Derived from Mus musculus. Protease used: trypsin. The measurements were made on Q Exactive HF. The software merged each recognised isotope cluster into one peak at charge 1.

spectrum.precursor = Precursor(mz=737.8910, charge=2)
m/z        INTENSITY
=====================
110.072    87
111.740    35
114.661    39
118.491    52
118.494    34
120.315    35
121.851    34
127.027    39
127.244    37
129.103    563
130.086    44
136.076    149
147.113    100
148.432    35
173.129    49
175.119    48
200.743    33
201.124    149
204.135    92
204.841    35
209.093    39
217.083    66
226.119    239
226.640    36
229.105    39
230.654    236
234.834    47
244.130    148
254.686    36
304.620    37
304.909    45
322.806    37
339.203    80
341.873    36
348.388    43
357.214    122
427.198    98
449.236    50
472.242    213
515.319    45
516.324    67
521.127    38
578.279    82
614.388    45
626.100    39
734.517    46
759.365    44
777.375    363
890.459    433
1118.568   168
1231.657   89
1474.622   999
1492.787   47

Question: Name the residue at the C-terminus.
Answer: K = lysine.

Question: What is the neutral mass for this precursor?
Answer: Neutral mass: 1473.767 Da; formula: (m/z − 1.00728) × 2.

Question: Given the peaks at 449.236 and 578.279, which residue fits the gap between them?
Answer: Here the gap is 129.043, a match for glutamate (E) with its residue mass of 129.043.

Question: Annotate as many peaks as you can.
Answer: 129.103 -> y1-18, 890.459 -> y10, 777.375 -> y9, 226.119 -> b2-18, 472.242 -> b4, 1118.568 -> y12, 244.130 -> b2, 357.214 -> b3, 147.113 -> y1, 204.135 -> y2, 1231.657 -> y13, 578.279 -> y6, 339.203 -> b3-18, 449.236 -> y5, 759.365 -> y9-18, 130.086 -> y1-17

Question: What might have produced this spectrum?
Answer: DKLDILGAAETGSGK, firm

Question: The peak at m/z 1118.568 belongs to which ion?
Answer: m/z 1118.568 is identified as y12, representing the last 12 residues (DILGAAETGSGK), charge 1+.

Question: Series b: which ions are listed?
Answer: b2, b3 and b4.

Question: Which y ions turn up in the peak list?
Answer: y1, y2, y5, y6, y9, y10, y12 and y13.